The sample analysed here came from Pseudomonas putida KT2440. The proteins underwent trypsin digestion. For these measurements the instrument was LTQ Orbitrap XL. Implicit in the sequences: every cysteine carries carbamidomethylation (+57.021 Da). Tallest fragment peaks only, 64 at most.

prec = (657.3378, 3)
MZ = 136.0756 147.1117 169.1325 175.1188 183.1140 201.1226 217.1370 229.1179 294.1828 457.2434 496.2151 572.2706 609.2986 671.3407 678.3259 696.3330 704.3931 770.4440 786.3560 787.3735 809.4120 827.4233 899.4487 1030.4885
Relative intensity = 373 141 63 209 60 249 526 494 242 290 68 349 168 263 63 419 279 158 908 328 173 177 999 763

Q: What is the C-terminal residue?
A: K, that is, lysine.

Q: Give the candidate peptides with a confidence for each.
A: EQQQLSLLMIDVDYFK
Match confidence: almost certain

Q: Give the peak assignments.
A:
mz,ion
899.4487,y7
1030.4885,y8
229.1179,internal ID
696.3330,b6-H2O
136.0756,Y immonium
572.2706,y4
457.2434,y3
671.3407,y5
201.1226,internal LS
294.1828,y2
827.4233,b7
809.4120,b7-H2O
609.2986,b5-H2O
147.1117,y1
496.2151,b4-H2O
183.1140,internal LS-H2O

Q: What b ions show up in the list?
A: b7.